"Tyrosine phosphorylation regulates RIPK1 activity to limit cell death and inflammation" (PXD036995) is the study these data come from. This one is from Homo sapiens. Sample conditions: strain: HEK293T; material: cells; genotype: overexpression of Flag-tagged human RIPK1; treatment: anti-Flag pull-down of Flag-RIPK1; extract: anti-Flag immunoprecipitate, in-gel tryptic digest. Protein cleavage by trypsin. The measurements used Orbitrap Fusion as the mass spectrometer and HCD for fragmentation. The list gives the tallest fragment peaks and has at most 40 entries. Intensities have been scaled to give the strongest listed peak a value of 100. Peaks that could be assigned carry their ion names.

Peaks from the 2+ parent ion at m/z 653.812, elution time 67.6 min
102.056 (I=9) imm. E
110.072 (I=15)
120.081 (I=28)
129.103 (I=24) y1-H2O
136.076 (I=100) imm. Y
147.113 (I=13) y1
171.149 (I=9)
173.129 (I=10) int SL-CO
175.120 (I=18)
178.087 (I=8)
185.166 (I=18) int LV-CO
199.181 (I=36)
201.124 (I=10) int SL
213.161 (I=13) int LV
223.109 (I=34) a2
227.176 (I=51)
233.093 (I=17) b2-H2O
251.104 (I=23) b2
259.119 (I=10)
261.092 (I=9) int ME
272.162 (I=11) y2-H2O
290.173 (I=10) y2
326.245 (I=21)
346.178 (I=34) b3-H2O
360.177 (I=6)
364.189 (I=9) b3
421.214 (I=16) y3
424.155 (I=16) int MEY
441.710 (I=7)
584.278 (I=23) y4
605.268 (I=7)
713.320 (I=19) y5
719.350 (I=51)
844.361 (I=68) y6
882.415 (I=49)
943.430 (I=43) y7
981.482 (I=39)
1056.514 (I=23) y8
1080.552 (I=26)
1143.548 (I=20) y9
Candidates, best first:
* YSLVMEYME[Methyl]K, probability 90%
Molecular formula: C59H91N11O18S2 | Backbone bonds with an ion: 9 of 9 | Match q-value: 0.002 | Source protein: Receptor-interacting serine/threonine-protein kinase 1 (RIPK1, Q13546) | Measured neutral mass: 1305.609 Da